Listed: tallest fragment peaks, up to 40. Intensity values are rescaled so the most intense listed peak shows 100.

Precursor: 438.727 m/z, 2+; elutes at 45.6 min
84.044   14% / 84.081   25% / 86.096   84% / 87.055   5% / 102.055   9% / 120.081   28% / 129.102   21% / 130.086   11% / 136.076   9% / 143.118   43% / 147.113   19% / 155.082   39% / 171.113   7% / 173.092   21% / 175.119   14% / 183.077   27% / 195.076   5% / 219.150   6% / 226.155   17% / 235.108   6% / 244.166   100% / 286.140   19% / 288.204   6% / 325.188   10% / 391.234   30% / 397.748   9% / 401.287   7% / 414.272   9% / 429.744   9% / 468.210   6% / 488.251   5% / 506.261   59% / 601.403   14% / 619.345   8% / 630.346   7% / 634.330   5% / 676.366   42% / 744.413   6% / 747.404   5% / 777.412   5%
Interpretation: EAGLDFPK
Probability: 99%
Alternative assignments: n/a
Chemical formula: C40H61N9O13
Backbone bonds with an ion: 7 of 7
From protein: Glucose-6-phosphate isomerase (KIW84_022096, A0A9D5BAR9)
Protein's organism: Pisum sativum
Peak assignments:
84.044   14% "imm(E-H2O)" / 84.081   25% "imm(K-NH3)" / 86.096   84% "imm(L/I)" / 87.055   5% "?" / 102.055   9% "a1+" / 120.081   28% "imm(F)" / 129.102   21% "y1-H2O+" / 130.086   11% "y1-NH3+" / 136.076   9% "?" / 143.118   43% "int GL-CO" / 147.113   19% "y1+" / 155.082   39% "?" / 171.113   7% "int GL" / 173.092   21% "a2+" / 175.119   14% "?" / 183.077   27% "b2-H2O+" / 195.076   5% "?" / 219.150   6% "?" / 226.155   17% "y2-H2O+" / 235.108   6% "?" / 244.166   100% "y2+" / 286.140   19% "int GLD" / 288.204   6% "?" / 325.188   10% "?" / 391.234   30% "y3+" / 397.748   9% "?" / 401.287   7% "?" / 414.272   9% "?" / 429.744   9% "?" / 468.210   6% "b5-H2O+" / 488.251   5% "y4-H2O+" / 506.261   59% "y4+" / 601.403   14% "?" / 619.345   8% "y5+" / 630.346   7% "?" / 634.330   5% "?" / 676.366   42% "y6+" / 744.413   6% "?" / 747.404   5% "y7+" / 777.412   5% "?"

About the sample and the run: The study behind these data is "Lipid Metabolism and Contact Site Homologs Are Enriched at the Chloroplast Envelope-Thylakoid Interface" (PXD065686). The sample was sourced from Lathyrus oleraceus. Conditions of this sample: material: chloroplast membrane fraction; extract: sucrose gradient membrane fraction, in-gel tryptic digest. The proteins were cleaved with trypsin. For these measurements the instrument was Orbitrap Eclipse.